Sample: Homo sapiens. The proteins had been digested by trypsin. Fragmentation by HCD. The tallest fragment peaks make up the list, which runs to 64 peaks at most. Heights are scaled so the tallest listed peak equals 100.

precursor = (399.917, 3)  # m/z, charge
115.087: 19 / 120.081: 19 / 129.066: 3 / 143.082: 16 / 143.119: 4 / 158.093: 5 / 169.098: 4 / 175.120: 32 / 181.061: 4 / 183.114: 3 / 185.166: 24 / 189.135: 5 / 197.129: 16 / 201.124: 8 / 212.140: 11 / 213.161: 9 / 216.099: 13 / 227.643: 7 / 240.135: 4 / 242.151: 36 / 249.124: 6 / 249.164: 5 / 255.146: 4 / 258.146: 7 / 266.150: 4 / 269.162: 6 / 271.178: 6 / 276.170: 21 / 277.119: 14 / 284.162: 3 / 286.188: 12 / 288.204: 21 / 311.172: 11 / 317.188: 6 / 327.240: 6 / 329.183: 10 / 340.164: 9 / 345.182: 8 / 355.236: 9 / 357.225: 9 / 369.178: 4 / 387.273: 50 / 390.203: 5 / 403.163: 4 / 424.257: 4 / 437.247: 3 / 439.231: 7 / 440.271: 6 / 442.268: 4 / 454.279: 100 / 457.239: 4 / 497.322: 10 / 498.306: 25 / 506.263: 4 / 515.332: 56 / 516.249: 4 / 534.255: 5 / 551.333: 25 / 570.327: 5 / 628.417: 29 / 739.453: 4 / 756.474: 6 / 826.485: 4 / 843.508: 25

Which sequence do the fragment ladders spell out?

Precursor m/z 399.917, charge 3+, neutral mass 1196.729 Da.

y fragments, read from the C-terminus, starting with one water and one proton (19.018):
y1 175.120: +156.102 = R
y2 288.204: +113.084 = L/I
y3 387.273: +99.069 = V
y4 515.332: +128.059 = Q
y5 628.417: +113.085 = L/I
y6 756.474: +128.057 = Q
y7 843.508: +87.034 = S
The gap from the last y ion to the whole peptide (MH+) is 354.23, which corresponds to residues not identified by this step

With a proton (1.007) as the starting point, the b ladder from the N-terminus reads:
b2 143.082: +142.075 = perhaps A + A
b3 242.151: +99.069 = V
b4 355.236: +113.085 = L/I
b5 442.268: +87.032 = S
b6 570.327: +128.059 = Q

The steps fix <142.075>VLSQLQVLR, where a mass stands for residues that they leave open. L = Leu or Ile.

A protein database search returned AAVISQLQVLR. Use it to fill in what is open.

The gap of 142.075 is AA, calculated 142.074.
Whole peptide: calculated 1196.724 Da, measured 1196.729.

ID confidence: 0.99
What each peak is: 175.120 = y1, 288.204 = y2, 387.273 = y3, 515.332 = y4, 628.417 = y5, 756.474 = y6, 843.508 = y7, 143.082 = b2, 242.151 = b3, 355.236 = b4, 442.268 = b5, 570.327 = b6, 158.093 = y1-NH3, 271.178 = y2-NH3, 497.322 = y4-H2O, 498.306 = y4-NH3, 739.453 = y6-NH3, 826.485 = y7-NH3, 424.257 = b5-H2O, 115.087 = a2, 327.240 = a4, 183.114 = int. IS-H2O, 185.166 = int. VI-CO, 201.124 = int. IS, 213.161 = int. VI, 216.099 = int. SQ, 311.172 = int. ISQ-H2O, 329.183 = int. ISQ, 457.239 = int. SQLQ